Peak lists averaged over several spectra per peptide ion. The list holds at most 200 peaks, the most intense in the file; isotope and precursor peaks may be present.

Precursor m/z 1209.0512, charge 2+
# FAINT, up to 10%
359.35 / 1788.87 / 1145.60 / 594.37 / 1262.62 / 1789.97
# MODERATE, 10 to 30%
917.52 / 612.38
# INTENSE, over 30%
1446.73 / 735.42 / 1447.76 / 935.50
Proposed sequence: GNTEQVNDLPSVEVEAPDDSSSK
Match confidence: about even, 60%
What each peak is:
y7	735.42
y9	935.50
y12	1262.62
y14	1446.73
y17	1788.87
y9-H2O	917.52
y11-H2O	1145.60
b6-NH3	612.38
y14 13C	1447.76
y17 13C	1789.97

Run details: Sample species: Zea mays. Which fragmentation method? HCD. Fragment tolerance: 0.5 m/z.